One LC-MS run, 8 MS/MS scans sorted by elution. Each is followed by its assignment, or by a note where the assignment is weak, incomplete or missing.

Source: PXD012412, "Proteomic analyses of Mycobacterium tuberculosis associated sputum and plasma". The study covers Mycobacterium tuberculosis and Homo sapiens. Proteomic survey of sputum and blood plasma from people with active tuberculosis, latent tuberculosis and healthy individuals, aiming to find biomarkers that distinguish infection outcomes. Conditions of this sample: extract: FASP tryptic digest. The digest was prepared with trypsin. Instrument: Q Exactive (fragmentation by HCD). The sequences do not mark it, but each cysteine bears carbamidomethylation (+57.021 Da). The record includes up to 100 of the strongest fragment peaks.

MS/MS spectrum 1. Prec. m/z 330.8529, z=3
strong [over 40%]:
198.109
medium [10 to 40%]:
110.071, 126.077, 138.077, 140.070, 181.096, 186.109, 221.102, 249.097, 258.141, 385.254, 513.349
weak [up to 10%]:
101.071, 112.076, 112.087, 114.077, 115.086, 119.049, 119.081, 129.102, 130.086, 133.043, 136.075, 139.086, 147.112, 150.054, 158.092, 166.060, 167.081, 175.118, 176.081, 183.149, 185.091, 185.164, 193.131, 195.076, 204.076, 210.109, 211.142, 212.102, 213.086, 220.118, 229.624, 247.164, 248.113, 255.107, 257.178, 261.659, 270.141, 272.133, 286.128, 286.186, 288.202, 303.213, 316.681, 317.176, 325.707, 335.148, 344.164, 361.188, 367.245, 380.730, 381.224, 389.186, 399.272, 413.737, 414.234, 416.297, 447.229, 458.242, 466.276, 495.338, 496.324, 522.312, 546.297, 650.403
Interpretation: no peptide assigned

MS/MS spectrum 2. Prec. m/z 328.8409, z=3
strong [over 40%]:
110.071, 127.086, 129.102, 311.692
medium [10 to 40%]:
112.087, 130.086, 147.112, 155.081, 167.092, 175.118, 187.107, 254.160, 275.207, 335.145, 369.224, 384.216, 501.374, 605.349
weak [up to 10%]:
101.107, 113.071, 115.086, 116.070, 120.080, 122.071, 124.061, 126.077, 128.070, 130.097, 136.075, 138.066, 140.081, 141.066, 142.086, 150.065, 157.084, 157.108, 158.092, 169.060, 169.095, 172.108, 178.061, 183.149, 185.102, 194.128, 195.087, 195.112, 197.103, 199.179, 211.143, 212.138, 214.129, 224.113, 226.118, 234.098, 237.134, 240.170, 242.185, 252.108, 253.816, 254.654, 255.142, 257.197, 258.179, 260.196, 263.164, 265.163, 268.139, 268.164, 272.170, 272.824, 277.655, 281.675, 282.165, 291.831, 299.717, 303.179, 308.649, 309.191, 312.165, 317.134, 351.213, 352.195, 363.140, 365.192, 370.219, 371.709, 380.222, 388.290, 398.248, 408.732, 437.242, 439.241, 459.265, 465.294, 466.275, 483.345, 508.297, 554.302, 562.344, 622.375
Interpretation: KSSSEPPPR, probability 0.75
Assigned peaks: 175.12 y1 | 272.17 y2 | 369.22 y3 | 466.28 y4 | 308.65 b6^2 | 157.11 y1-18 | 158.09 y1-17 | 254.16 y2-18 | 255.14 y2-17 | 351.21 y3-18 | 352.20 y3-17 | 101.11 a1 | 112.09 immonium R-17

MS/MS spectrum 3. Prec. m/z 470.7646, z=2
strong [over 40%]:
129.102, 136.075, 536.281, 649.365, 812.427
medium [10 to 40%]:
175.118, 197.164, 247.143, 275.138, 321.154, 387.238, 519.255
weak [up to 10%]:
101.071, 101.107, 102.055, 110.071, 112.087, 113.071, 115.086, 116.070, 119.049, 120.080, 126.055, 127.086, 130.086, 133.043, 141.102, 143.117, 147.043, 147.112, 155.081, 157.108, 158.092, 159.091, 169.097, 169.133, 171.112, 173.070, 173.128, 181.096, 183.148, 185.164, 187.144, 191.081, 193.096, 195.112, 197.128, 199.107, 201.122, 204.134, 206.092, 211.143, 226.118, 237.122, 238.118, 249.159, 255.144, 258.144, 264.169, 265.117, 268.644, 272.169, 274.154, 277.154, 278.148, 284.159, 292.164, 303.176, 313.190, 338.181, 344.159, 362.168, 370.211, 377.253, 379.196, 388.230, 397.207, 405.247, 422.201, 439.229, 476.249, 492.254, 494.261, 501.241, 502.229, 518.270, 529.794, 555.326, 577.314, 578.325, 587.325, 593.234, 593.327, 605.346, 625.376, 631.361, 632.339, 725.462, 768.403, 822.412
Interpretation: KYLPTYR, probability 0.99
Assigned peaks: 175.12 y1 | 338.18 y2 | 439.23 y3 | 536.28 y4 | 268.64 y4^2 | 649.37 y5 | 812.43 y6 | 292.16 b2 | 405.25 b3 | 157.11 y1-18 | 158.09 y1-17 | 321.15 y2-17 | 422.20 y3-17 | 518.27 y4-18 | 519.26 y4-17 | 632.34 y5-17 | 274.15 b2-18 | 275.14 b2-17 | 387.24 b3-18 | 101.11 a1 | 264.17 a2 | 377.25 a3 | 171.11 internal PT-28 | 181.10 internal PT-18 | 183.15 internal LP-28 | 199.11 internal PT | 211.14 internal LP | 237.12 internal TY-28 | 249.16 internal YL-28 | 265.12 internal TY | 277.15 internal YL | 344.16 internal PTY-18 | 362.17 internal PTY | 112.09 immonium R-17 | 136.08 immonium Y

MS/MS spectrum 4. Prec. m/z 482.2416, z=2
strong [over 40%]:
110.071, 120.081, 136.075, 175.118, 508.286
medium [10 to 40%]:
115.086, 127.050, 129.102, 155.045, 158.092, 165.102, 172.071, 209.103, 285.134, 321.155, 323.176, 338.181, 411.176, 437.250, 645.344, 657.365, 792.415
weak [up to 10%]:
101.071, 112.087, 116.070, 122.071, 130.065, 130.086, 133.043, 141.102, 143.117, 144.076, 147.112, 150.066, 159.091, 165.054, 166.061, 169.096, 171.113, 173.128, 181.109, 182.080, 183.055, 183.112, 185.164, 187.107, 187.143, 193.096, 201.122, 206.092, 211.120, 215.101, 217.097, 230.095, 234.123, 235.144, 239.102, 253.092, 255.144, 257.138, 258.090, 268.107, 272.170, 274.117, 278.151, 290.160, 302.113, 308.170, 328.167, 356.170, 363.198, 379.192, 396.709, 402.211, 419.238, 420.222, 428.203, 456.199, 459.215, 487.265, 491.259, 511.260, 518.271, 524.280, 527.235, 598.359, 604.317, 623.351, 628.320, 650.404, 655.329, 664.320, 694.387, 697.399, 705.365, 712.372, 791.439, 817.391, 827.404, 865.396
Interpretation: GNFHAVYR, probability 0.99
Assigned peaks: 175.12 y1 | 338.18 y2 | 437.25 y3 | 508.29 y4 | 645.34 y5 | 323.18 y5^2 | 792.42 y6 | 396.71 y6^2 | 172.07 b2 | 456.20 b4 | 527.24 b5 | 158.09 y1-17 | 321.16 y2-17 | 419.24 y3-18 | 420.22 y3-17 | 491.26 y4-17 | 628.32 y5-17 | 155.05 b2-17 | 302.11 b3-17 | 144.08 a2 | 428.20 a4 | 143.12 internal AV-28 | 171.11 internal AV | 181.11 internal HA-28 | 209.10 internal HA | 257.14 internal FH-28 | 285.13 internal FH | 308.17 internal HAV | 356.17 internal FHA | 110.07 immonium H | 112.09 immonium R-17 | 120.08 immonium F | 136.08 immonium Y

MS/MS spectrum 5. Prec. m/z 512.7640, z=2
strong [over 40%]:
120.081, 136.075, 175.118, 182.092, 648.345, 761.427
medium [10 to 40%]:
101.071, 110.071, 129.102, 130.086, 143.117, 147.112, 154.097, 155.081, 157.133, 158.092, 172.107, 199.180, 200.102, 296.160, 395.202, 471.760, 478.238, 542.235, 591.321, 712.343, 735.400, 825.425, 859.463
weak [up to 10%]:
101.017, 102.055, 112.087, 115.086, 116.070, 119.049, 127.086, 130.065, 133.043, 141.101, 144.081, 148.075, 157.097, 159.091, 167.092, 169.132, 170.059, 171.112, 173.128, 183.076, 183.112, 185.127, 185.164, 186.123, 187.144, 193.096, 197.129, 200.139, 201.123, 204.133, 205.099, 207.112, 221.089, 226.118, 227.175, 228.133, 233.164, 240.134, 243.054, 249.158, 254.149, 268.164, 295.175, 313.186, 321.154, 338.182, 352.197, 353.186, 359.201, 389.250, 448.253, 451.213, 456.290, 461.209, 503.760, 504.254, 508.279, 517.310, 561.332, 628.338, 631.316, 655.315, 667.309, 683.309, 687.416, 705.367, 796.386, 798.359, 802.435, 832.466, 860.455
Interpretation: QAIGLM(+15.99)GYR, probability 0.99
Assigned peaks: 175.12 y1 | 338.18 y2 | 395.20 y3 | 542.24 y4 | 655.32 y5 | 712.34 y6 | 825.43 y7 | 200.10 b2 | 313.19 b3 | 158.09 y1-17 | 321.15 y2-17 | 478.24 y4-64 | 591.32 y5-64 | 648.35 y6-64 | 761.43 y7-64 | 832.47 y8-64 | 182.09 b2-18 | 183.08 b2-17 | 295.18 b3-18 | 296.16 b3-17 | 352.20 b4-18 | 101.07 a1 | 172.11 a2 | 503.76 precursor-18^2 | 504.25 precursor-17^2 | 112.09 immonium R-17 | 136.08 immonium Y

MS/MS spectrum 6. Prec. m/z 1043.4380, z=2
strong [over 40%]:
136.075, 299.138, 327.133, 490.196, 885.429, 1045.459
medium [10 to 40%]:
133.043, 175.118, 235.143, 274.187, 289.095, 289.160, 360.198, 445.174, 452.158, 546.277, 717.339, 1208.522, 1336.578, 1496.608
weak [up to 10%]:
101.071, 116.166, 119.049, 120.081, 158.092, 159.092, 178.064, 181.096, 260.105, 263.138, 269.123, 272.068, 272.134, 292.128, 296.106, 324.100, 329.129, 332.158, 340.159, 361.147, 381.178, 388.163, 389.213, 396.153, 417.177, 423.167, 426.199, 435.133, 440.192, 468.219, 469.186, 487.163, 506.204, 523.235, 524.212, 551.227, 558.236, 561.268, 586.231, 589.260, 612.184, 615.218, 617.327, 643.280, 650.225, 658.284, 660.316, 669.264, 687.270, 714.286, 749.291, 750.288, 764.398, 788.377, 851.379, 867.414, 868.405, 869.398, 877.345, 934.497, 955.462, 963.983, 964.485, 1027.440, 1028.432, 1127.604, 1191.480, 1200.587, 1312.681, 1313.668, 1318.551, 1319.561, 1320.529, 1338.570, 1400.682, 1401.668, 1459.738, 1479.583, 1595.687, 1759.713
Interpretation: no confident match

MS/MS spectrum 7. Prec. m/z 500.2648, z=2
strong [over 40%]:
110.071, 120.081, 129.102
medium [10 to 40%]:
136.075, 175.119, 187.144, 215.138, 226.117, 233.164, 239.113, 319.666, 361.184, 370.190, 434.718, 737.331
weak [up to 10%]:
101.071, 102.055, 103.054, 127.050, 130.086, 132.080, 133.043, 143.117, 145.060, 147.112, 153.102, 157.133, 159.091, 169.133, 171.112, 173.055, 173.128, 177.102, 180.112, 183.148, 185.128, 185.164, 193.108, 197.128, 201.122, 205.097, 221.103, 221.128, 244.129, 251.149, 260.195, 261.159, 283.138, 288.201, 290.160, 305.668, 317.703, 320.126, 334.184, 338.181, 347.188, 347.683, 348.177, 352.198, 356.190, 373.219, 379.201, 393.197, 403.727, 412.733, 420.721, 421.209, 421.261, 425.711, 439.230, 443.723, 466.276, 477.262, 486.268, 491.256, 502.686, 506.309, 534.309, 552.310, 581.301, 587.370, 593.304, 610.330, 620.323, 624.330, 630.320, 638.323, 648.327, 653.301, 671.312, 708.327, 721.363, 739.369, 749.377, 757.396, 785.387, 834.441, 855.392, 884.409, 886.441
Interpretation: ITHQEMIK, probability 0.50
Assigned peaks: 147.11 y1 | 260.20 y2 | 648.33 y5 | 785.39 y6 | 393.20 y6^2 | 886.44 y7 | 443.72 y7^2 | 215.14 b2 | 352.20 b3 | 129.10 y1-18 | 130.09 y1-17 | 630.32 y5-18 | 434.72 y7-18^2 | 197.13 b2-18 | 334.18 b3-18 | 187.14 a2 | 491.26 precursor-18^2 | 101.07 immonium Q | 102.06 immonium E | 110.07 immonium H

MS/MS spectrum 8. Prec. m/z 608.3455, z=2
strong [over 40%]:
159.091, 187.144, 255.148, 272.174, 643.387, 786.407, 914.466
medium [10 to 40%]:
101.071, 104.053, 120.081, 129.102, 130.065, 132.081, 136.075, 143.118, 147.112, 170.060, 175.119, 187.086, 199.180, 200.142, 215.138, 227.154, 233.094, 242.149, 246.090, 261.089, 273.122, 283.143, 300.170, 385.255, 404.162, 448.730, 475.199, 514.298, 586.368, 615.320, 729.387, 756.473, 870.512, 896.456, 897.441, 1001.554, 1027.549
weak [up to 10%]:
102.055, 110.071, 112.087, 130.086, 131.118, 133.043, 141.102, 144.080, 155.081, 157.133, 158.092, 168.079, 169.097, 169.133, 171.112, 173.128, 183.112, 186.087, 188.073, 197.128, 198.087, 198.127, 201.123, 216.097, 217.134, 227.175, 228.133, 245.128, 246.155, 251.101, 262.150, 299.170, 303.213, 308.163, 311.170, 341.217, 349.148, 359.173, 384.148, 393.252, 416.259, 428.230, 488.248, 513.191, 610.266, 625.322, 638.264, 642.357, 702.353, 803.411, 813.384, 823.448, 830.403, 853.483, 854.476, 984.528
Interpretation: TLMNLGGLAVAR, probability 0.99
Assigned peaks: 175.12 y1 | 246.16 y2 | 416.26 y4 | 586.37 y6 | 643.39 y7 | 756.47 y8 | 870.51 y9 | 1001.55 y10 | 215.14 b2 | 158.09 y1-17 | 853.48 y9-17 | 984.53 y10-17 | 197.13 b2-18 | 187.14 a2 | 228.13 internal LGG | 242.15 internal GLA | 299.17 internal GGLA | 341.22 internal LGGL | 359.17 internal LMN | 104.05 immonium M | 112.09 immonium R-17
Apparently also in the isolation window: WLQGSQELPR (2+), giving 300.17 b2 | 385.26 y3 | 428.23 b3 | 514.30 y4 | 642.36 y5 | 729.39 y6 | 786.41 y7 | 914.47 y8 | 1027.55 y9